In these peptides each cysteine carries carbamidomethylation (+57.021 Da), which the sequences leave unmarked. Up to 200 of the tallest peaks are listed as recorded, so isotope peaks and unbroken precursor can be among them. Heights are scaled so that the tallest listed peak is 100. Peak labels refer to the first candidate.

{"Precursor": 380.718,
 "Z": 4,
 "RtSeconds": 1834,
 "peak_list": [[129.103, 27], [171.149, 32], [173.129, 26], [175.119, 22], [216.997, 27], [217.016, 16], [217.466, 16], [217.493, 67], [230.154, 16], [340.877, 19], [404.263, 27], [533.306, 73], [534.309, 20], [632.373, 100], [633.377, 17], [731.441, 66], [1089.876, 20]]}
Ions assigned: 175.119 y1 +R, 404.263 y3 +TK, 533.306 y4 +E, 632.373 y5 +V, 731.441 y6 +V, 534.309 y4 iso1, 633.377 y5 iso1
Potential peptides:
1. MDKTITVVVETKR (highly likely, 90%)
Mods: none; Theoretical neutral mass: 1518.8440 Da; Bonds covered: 5 of 12; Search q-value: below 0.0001; Taxon: Streptococcus mutans; Order not shown by the fragments: M1-V7, T11-K12

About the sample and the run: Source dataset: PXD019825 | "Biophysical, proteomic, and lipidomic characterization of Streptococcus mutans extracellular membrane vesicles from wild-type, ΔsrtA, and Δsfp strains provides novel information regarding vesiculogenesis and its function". The sample derives from Streptococcus mutans serotype C. Recorded for this sample: material: cytoplasmic membrane; medium: Terleckyj defined medium; genotype: srtA deletion. Digested with trypsin. The instrument used was Q Exactive HF.